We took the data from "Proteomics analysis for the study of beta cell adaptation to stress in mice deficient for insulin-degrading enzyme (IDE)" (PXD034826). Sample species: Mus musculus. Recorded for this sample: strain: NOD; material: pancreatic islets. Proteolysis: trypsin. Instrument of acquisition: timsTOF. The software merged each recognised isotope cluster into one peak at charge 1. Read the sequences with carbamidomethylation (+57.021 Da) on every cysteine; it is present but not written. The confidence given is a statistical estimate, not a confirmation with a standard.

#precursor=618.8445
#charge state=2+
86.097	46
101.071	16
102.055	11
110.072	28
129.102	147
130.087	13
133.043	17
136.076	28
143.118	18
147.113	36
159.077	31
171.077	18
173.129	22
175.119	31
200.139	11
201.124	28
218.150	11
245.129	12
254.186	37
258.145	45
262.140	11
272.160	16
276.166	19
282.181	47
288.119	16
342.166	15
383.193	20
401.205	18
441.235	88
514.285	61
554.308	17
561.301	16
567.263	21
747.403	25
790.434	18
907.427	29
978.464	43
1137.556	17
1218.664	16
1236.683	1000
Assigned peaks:
- 175.12: y1
- 554.31: y5
- 201.12: b2
- 272.16: b3
- 790.43: y7-NH3
- 173.13: a2
- 1236.68: precursor
- 86.10: imm L/I
- 101.07: imm Q
Top candidate: SLAASPRPPQGR
Confidence: probable, 90%
Molecular formula: C52H89N19O16
Precursor error: +0.8 ppm
Matched intensity: 56%
Cleavages seen: 4 of 11
Organism: Mus musculus
Stretches of unproven order: S1-L2, A4-R7, P8-G11